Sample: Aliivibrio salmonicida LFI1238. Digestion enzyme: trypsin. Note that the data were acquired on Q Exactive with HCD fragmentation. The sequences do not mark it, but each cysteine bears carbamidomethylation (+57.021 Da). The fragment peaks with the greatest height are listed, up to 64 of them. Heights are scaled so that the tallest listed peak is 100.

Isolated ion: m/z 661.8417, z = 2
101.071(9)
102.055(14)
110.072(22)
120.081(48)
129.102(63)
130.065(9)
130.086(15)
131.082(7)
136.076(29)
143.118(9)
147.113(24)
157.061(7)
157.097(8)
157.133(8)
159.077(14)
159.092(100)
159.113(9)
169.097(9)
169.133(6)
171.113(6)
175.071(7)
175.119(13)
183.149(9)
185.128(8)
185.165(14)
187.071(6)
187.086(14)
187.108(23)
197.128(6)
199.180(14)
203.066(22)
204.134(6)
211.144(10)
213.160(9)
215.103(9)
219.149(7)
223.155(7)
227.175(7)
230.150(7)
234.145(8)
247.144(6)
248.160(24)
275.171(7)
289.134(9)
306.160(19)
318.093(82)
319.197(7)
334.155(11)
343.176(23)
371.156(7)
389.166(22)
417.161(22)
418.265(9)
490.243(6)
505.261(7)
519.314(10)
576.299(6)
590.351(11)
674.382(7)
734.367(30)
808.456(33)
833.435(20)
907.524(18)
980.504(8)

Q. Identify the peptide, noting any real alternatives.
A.
* GVWFVGTAGEATK - 99%

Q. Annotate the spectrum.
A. imm(W) = 159.092, a2 = 129.102, imm(F) = 120.081, y8 = 734.367, y1 = 147.113, y2 = 248.160, b3 = 343.176, y9 = 833.435, y1-NH3 = 130.086, imm(E) = 102.055, b2 = 157.097, y10 = 980.504, y5 = 505.261, y3 = 319.197, y2-H2O = 230.150, b4 = 490.243, y6 = 576.299